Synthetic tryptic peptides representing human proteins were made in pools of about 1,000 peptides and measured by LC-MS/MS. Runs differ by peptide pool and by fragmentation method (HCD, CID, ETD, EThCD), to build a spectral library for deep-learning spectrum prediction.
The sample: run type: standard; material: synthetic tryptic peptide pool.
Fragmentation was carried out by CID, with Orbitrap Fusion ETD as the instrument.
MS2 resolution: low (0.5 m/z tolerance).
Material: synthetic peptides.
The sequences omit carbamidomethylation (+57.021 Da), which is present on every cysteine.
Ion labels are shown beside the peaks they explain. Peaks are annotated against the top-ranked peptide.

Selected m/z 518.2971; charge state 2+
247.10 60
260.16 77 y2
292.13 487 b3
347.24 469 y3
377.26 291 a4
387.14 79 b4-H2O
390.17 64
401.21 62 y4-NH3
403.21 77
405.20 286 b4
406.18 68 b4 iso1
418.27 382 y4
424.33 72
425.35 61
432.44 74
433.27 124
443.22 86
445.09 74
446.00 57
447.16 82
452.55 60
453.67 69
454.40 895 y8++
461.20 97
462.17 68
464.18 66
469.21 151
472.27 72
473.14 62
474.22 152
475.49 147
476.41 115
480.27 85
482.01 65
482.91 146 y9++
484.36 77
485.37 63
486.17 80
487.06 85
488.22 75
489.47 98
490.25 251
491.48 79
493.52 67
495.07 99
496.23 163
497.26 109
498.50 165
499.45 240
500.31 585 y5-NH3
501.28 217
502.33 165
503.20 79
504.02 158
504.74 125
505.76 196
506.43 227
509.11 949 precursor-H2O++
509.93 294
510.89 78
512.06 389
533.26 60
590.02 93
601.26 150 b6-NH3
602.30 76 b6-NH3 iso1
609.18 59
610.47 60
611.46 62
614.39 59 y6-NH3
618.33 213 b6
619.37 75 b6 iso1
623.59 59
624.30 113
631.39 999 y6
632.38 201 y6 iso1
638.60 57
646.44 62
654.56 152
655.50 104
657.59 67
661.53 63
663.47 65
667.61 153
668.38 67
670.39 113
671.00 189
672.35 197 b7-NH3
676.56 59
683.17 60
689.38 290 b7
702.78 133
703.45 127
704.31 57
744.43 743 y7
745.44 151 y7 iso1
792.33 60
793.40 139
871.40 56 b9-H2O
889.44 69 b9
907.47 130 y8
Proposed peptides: {"AGYINVASLK": "99%"}
Mods: none; Share of listed intensity explained: 51%; Cleavages seen: 8 of 9; Precursor neutral mass: 1034.580 Da; Termini: one end was not made by the enzyme; Order not shown by the fragments: N5-V6